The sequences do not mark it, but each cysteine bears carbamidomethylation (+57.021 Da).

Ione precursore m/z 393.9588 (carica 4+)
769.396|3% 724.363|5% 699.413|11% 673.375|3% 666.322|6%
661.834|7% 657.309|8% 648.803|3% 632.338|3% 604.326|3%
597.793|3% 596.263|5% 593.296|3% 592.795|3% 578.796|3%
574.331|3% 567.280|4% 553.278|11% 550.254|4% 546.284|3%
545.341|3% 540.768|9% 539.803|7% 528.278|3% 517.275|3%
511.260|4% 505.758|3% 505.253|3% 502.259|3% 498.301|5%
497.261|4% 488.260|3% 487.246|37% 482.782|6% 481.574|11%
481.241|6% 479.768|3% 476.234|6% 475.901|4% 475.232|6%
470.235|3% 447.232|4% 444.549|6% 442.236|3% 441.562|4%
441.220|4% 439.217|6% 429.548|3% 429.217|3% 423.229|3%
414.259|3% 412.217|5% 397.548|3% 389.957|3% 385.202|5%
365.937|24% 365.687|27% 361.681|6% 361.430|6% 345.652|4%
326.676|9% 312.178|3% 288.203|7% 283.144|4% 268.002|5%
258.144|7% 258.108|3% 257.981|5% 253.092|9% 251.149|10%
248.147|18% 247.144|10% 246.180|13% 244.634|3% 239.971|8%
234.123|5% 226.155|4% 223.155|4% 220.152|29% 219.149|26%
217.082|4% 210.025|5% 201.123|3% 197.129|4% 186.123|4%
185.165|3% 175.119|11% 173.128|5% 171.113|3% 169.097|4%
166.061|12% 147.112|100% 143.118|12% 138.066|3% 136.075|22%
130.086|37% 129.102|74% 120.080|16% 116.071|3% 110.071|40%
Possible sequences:
#1 IHDENLRKQYEK, probability 0.99
Modifications: none; Mass error: +0.3 ppm; Cleavages seen: 9 of 11; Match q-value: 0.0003; Measured neutral mass: 1571.806 Da; Order not fixed by the main ion series: R7-K8, Y10-E11
Assigned peaks: imm(H) at 110.071, y1-H2O at 129.102, y1-NH3 at 130.086, imm(Y) at 136.075, y1 at 147.112, a2 at 223.155, b2 at 251.149, y2-H2O at 258.144, b6²⁺ at 361.681, y11⁴⁺ at 365.687, y11⁴⁺+i at 365.937, y3 at 439.217, y10³⁺ at 441.562, b11³⁺ at 476.234, y7²⁺ at 482.782, y11³⁺ at 487.246, y8²⁺ at 539.803, y4-NH3 at 550.254, y4 at 567.280, y9²⁺ at 604.326, y10²⁺ at 661.834

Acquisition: Organisms in this study: Homo sapiens and Mus musculus. The proteins had been digested by trypsin. Source instrument: Q Exactive.